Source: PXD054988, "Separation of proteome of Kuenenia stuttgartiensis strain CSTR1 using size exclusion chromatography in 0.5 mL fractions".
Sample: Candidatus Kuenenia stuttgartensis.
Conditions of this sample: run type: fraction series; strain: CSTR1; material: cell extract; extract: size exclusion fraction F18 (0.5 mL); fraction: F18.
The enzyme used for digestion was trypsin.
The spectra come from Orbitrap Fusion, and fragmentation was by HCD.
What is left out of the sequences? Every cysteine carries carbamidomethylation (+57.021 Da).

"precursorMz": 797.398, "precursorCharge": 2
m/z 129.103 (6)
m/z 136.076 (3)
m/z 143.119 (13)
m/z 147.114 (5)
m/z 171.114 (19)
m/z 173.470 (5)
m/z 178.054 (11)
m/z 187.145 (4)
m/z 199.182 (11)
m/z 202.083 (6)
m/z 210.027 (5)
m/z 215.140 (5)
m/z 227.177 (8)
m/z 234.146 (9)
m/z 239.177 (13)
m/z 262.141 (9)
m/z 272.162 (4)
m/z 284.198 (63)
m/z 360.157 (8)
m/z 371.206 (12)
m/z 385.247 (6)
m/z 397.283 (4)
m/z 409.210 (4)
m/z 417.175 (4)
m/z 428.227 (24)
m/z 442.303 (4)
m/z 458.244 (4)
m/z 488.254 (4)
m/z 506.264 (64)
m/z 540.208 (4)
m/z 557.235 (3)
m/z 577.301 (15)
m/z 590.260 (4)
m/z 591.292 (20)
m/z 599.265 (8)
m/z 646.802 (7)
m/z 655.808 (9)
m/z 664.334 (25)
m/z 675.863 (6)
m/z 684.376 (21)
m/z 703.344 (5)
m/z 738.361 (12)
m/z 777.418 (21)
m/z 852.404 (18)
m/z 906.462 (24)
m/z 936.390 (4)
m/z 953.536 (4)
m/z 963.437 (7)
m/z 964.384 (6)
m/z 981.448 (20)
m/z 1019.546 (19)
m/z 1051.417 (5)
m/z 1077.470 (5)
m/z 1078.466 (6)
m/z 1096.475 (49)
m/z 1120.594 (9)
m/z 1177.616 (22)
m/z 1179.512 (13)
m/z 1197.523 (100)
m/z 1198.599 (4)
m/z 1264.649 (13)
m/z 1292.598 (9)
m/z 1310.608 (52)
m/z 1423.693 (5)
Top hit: GLILTDENFYGHSK
Posterior probability: 99%
Monoisotopic mass: 1592.7835 Da
Bond coverage: 12 of 13
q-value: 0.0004
Residues whose order the peaks leave open: G1-L2
Peak assignments:
147.114  y1 +K
234.146  y2 +S
371.206  y3 +H
428.227  y4 +G
591.292  y5 +Y
738.361  y6 +F
852.404  y7 +N
981.448  y8 +E
1096.475  y9 +D
1197.523  y10 +T
599.265  y10++
1310.608  y11 +L
655.808  y11++
1423.693  y12 +I
171.114  b2 +GL
284.198  b3 +I
397.283  b4 +L
129.103  y1-H2O
963.437  y8-H2O
1078.466  y9-H2O
1179.512  y10-H2O
590.260  y10-H2O++
1292.598  y11-H2O
646.802  y11-H2O++
703.344  y12-H2O++
143.119  a2
187.145  int. LT-CO
199.182  int. LI-CO
215.140  int. LT
227.177  int. LI
136.076  immonium Y